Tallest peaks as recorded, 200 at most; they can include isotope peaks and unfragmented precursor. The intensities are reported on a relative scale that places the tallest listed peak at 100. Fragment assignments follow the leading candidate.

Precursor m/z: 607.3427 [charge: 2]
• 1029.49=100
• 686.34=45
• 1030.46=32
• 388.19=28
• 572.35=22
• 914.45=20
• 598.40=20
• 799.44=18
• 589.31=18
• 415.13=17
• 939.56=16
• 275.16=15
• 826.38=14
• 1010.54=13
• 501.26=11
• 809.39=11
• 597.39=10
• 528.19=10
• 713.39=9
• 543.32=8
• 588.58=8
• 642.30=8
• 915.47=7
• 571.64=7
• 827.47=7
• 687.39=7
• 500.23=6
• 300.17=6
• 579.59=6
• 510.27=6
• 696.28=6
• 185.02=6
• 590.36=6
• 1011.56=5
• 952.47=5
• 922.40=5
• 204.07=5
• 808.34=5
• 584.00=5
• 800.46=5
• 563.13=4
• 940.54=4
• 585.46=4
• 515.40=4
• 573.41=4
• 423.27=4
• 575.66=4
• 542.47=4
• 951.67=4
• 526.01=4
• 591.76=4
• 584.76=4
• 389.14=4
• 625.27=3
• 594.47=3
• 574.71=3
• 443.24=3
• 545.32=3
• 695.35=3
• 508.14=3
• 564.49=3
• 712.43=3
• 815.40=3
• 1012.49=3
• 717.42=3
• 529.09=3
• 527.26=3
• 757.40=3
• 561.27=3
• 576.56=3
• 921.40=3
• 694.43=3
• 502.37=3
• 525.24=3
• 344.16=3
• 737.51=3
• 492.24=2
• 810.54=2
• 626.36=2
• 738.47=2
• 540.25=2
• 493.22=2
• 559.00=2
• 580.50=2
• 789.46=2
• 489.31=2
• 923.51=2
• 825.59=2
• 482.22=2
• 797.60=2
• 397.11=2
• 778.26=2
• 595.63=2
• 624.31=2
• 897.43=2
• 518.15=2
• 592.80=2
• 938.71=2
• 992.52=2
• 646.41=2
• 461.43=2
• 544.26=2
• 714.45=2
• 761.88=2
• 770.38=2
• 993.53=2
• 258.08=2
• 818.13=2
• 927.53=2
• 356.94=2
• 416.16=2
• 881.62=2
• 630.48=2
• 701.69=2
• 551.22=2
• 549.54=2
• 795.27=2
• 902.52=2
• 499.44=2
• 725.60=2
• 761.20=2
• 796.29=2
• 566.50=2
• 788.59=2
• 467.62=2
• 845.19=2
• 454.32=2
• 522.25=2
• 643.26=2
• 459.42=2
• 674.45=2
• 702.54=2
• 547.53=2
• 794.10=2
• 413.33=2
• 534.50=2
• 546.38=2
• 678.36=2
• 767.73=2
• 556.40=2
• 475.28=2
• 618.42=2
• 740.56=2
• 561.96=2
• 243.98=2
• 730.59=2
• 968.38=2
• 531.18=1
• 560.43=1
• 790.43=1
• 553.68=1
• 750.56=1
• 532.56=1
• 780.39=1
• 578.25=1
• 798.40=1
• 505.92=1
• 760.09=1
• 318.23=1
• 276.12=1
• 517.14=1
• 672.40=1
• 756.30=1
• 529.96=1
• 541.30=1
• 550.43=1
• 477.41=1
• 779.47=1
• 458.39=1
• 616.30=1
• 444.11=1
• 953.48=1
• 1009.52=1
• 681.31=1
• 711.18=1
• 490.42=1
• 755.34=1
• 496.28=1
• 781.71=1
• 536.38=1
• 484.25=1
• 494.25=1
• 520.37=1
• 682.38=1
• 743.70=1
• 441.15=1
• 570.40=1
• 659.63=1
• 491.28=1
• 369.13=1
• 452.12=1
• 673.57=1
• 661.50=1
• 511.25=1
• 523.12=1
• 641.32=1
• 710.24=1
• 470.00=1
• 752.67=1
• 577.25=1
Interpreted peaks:
1029.49: y10
686.34: y7
1030.46: y10 iso1
388.19: y4
572.35: y6
914.45: y9
598.40: parent-H2O^2
799.44: y8
415.13: b4
939.56: b9
275.16: y3
826.38: b8
1010.54: b10
501.26: y5
809.39: b8-NH3
528.19: b5
713.39: b7
642.30: b6
915.47: y9 iso1
827.47: b8 iso1
687.39: y7 iso1
500.23: a5
300.17: b3
510.27: b5-H2O
696.28: b7-NH3
185.02: b2
922.40: b9-NH3
204.07: y2
808.34: b8-H2O
800.46: y8 iso1
940.54: b9 iso1
573.41: y6 iso1
389.14: y4 iso1
625.27: b6-NH3
695.35: b7-H2O
529.09: b5 iso1
921.40: b9-H2O
502.37: y5 iso1
810.54: b8-NH3 iso1
923.51: b9-NH3 iso1
397.11: b4-H2O
624.31: b6-H2O
897.43: y9-NH3
992.52: b10-H2O
714.45: b7 iso1
416.16: b4 iso1
643.26: b6 iso1
511.25: b5-H2O iso1
Rank 1: AIDDLNAIIAGK
Conf.: 99%
Other possibilities: none found
PTMs: none
Molecular formula: C53H92N14O18
Error: -0.5 ppm
Intensity explained: 60%

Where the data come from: enzyme=trypsin. Fragmentation: CID; instrument: LTQ Orbitrap Velos. MS2 resolution: low (0.5 m/z tolerance).